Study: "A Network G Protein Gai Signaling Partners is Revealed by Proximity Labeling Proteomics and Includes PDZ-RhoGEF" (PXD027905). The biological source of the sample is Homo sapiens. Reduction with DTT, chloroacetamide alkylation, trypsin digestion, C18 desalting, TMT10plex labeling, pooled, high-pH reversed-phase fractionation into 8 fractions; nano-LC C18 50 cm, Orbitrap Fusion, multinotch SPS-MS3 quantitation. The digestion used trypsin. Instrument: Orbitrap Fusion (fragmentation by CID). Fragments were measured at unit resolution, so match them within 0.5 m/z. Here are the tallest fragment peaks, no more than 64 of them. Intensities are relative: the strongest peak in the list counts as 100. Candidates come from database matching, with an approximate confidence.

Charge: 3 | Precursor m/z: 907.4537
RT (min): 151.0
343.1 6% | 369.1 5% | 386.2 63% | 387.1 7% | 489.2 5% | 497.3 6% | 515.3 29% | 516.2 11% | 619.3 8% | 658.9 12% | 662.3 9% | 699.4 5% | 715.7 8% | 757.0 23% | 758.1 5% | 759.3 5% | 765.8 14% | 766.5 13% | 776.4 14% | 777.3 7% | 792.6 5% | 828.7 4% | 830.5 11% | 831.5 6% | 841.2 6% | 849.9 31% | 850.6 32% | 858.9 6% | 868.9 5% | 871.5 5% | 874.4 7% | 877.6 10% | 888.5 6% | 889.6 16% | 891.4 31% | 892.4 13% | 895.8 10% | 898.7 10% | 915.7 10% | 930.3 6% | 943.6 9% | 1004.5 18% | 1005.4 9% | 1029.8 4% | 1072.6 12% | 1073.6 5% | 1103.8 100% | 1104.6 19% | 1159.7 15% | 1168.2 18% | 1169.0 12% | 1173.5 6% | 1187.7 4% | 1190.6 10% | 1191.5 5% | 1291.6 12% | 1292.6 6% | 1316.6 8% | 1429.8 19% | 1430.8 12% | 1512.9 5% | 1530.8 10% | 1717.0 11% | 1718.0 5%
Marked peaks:
- 386.2: y3 +PNR
- 515.3: y4 +E
- 662.3: y5 +F
- 776.4: y6 +N
- 891.4: y7 +D
- 1004.5: y8 +L
- 1190.6: y9 +W
- 1291.6: y10 +T
- 889.6: y14^2
- 699.4: b5
- 830.5: b6 +M
- 943.6: b7 +L
- 1072.6: b8 +E
- 1187.7: b9 +D
- 1316.6: b10 +E
- 658.9: b10^2
- 1429.8: b11 +I
- 715.7: b11^2
- 1530.8: b12 +T
- 765.8: b12^2
- 1717.0: b13 +W
- 858.9: b13^2
- 915.7: b14^2 +L
- 1103.8: b17^2 +DNF
- 1168.2: b18^2 +E
- 369.1: y3-17
- 497.3: y4-18
- 759.3: y6-17
- 874.4: y7-17
- 1173.5: y9-17
- 1512.9: b12-18
- 757.0: b12-18^2
- 849.9: b13-18^2
- 387.1: y3 isotope
- 516.2: y4 isotope
- 777.3: y6 isotope
- 831.5: b6 isotope
- 892.4: y7 isotope
- 1005.4: y8 isotope
- 1073.6: b8 isotope
- 1191.5: y9 isotope
- 1292.6: y10 isotope
- 1430.8: b11 isotope
- 1718.0: b13 isotope
Best candidate: (tmt)-ISPATMLEDEITWLDNFEPNR - 99%
Calculated monoisotopic mass: 2719.3366 Da
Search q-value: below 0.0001
Protein match: Ubiquitin carboxyl-terminal hydrolase 24 (USP24, Q9UPU5)
Species: Homo sapiens
Residues whose order the peaks leave open: I1-T5, P19-R21